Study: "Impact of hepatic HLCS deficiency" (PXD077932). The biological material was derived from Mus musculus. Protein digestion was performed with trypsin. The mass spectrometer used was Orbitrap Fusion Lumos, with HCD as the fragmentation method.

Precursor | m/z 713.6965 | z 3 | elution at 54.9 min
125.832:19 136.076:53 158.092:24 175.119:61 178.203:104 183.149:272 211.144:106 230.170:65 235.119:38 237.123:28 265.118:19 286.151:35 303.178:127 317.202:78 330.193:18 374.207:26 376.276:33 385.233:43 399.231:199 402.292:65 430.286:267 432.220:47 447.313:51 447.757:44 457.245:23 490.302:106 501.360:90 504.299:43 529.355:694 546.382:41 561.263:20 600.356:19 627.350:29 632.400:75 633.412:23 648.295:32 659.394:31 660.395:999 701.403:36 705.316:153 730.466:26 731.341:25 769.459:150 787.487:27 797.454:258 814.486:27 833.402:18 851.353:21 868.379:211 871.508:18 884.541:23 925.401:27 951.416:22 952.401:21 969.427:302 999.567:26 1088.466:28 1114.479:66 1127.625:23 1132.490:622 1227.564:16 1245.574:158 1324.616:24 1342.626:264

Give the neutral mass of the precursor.
With 1.00728 as the proton mass, (m/z − 1.00728) × 3 = 2138.068 Da.

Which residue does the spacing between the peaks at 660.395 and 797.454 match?
The gap is 137.059, which matches histidine (H), residue mass 137.059.

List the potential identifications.
[TMT6plex]-SLVMHPIYTYGSEEQR (confidence 0.99)

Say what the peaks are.
b4 = 660.395 | b3 = 529.355 | y9 = 1132.490 | y8 = 969.427 | int(PI-CO) = 183.149 | b2 = 430.286 | y11 = 1342.626 | b5 = 797.454 | y7 = 868.379 | b5²⁺ = 399.231 | y10 = 1245.574 | y6 = 705.316 | a5 = 769.459 | y2 = 303.178 | int(PI) = 211.144 | a3 = 501.360 | b1 = 317.202 | a4 = 632.400 | y9-H2O = 1114.479 | cleaved tag = 230.170 | a2 = 402.292 | y1 = 175.119 | imm(Y) = 136.076 | y3 = 432.220 | b6²⁺ = 447.757 | b7²⁺ = 504.299 | int(HP) = 235.119 | y2-NH3 = 286.151 | y5 = 648.295 | b9-H2O²⁺ = 627.350 | int(YT-CO) = 237.123 | int(PIY) = 374.207 | y12-H2O²⁺ = 731.341 | y1-NH3 = 158.092 | y11-H2O = 1324.616 | y8-H2O = 951.416 | y7-NH3 = 851.353 | y8-NH3 = 952.401 | y4 = 561.263 | int(YT) = 265.118 | y10-H2O = 1227.564

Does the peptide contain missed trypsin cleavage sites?
No missed sites.

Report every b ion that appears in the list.
b1, b2, b3, b4, b5, b6 and b7.

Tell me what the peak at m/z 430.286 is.
The identity of the m/z 430.286 peak is b2: the first 2 residues (SL), charge 1+.